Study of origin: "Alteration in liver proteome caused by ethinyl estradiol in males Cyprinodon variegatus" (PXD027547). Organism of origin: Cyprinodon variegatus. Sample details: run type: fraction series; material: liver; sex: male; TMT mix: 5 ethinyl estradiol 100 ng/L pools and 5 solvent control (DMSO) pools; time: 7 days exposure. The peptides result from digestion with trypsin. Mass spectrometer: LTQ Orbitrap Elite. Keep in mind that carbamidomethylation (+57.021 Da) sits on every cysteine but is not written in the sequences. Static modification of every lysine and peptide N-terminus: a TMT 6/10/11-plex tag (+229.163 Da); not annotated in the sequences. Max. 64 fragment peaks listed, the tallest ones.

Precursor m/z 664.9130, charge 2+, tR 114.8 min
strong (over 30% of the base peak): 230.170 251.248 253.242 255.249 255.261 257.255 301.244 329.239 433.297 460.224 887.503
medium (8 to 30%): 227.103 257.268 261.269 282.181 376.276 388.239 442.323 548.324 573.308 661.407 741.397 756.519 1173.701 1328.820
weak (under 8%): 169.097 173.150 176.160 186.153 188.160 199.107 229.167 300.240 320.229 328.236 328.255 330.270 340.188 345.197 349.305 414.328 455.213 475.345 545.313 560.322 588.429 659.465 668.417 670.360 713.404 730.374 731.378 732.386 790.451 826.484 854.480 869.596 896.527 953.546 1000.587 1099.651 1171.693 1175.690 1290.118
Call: DDIPALVK, almost certain, 99%
Chemical formula: C55[13C]8H107N11[15N]2O17; Error: -0.2 ppm; Share of listed intensity explained: 29%; Backbone bonds with an ion: 7 of 7; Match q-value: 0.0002; Protein: Hydroxyacid-oxoacid transhydrogenase, mitochondrial (A0A3Q2EES6); Protein's organism: Cyprinodon variegatus
Explained peaks: y1 at 376.276, y2 at 475.345, y3 at 588.429, y4 at 659.465, y5 at 756.519, y6 at 869.596, b1 at 345.197, b2 at 460.224, b3 at 573.308, b4 at 670.360, b5 at 741.397, b6 at 854.480, b7 at 953.546, a3 at 545.313, a5 at 713.404, a6 at 826.484, precursor at 1328.820, intact tag at 230.170